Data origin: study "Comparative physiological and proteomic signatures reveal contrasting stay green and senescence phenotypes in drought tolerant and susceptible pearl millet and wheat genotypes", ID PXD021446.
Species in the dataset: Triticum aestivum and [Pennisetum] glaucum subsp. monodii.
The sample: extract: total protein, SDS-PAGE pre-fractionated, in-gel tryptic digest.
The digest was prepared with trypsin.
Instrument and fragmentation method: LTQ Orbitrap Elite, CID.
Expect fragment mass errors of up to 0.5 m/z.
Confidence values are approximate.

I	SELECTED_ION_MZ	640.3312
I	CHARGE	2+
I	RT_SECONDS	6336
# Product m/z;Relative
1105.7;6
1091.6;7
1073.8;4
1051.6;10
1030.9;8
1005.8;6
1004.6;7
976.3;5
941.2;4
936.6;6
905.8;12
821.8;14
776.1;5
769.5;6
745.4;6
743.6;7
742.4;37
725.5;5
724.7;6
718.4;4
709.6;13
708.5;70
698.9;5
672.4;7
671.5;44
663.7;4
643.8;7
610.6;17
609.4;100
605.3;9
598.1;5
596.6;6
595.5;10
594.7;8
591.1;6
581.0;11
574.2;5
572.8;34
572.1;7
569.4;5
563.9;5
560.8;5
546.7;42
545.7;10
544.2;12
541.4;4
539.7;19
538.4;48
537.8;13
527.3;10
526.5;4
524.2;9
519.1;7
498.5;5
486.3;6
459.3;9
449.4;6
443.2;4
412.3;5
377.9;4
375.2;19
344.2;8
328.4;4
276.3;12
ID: DLDDLVAYVTR
Reliability: confident
Formula: C56H90N14O20
Error: +1.8 ppm
Intensity explained: 54%
Observed mass: 1278.648 Da
Order taken from the database: D1-L2
Matched peaks:
y5 609.4
y6 708.5
y4 538.4
b6 671.5
b7 742.4
y3 375.2
y5 13C 610.6
y7 821.8
y6 13C 709.6
y2 276.3
y9 1051.6
b4 459.3
b3 344.2
b9 1004.6
b6 13C 672.4
b7 13C 743.6
b10 1105.7
y8 936.6
y9(2+) 526.5